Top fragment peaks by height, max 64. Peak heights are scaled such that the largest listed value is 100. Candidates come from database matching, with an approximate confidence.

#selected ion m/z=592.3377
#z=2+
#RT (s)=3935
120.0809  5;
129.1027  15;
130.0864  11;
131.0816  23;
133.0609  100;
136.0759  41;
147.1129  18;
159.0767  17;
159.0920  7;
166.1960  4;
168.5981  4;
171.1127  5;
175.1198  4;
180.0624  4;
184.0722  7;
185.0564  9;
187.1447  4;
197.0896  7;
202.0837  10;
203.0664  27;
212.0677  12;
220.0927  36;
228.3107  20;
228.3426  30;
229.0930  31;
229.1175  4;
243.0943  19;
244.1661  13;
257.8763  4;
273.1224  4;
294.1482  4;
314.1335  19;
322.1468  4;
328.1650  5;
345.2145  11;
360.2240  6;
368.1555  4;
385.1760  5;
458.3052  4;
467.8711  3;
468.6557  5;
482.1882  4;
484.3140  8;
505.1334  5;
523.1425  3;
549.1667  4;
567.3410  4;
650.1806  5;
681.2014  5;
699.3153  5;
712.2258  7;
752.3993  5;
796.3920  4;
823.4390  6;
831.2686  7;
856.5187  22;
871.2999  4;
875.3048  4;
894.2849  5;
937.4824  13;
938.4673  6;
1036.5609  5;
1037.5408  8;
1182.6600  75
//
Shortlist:
- NNVGIEVLTPK (confident, 99%)
Modified residues: none | Elemental formula: C52H90N14O17 | Calculated mass: 1182.6608 Da | Precursor mass error: +0.0 ppm | Bond coverage: 7 of 10 | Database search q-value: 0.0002 | Stretches of unproven order: I5-V7
Fragment assignments: 147.1129 [y1 +K], 244.1661 [y2 +P], 345.2145 [y3 +T], 458.3052 [y4 +L], 856.5187 [y8], 229.0930 [b2 +NN], 328.1650 [b3 +V], 385.1760 [b4 +G], 129.1027 [y1-H2O], 130.0864 [y1-NH3], 212.0677 [b2-NH3], 368.1555 [b4-NH3]

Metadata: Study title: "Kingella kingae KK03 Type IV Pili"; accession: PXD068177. Biological source: Kingella kingae PYKK081. The proteins underwent trypsin digestion. The peptides were measured on Orbitrap Exploris 480.